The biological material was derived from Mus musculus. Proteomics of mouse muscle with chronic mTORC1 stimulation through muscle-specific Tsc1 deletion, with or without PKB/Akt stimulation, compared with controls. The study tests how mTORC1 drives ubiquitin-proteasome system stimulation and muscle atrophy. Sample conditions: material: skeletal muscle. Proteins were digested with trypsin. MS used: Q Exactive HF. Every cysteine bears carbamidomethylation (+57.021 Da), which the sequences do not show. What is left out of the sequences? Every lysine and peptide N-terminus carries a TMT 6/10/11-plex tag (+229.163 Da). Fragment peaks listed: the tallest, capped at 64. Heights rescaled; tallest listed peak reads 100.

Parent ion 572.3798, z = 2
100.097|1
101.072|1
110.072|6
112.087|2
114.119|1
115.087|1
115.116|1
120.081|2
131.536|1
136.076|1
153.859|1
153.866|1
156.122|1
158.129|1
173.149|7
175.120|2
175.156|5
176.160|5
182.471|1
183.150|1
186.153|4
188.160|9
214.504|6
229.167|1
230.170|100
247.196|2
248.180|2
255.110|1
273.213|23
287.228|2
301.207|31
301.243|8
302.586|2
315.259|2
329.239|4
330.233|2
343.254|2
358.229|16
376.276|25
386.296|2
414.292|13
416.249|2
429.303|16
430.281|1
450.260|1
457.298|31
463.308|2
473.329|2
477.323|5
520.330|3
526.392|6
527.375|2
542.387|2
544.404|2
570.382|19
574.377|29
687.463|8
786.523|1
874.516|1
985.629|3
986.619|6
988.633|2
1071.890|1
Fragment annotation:
376.276,y1
477.323,y2
574.377,y3
687.463,y4
786.523,y5
301.207,b1
358.229,b2
457.298,b3
570.382,b4
273.213,a1
330.233,a2
429.303,a3
542.387,a4
230.170,whole tag
Putative IDs:
1. AGVLPTK	99%
PTMs: only the fixed ones; Chemical formula: C47[13C]8H96N10[15N]2O13; Monoisotopic mass: 1142.7429 Da; Precursor mass error: +1.9 ppm; Bonds covered: 6 of 6; Observed mass: 1142.745 Da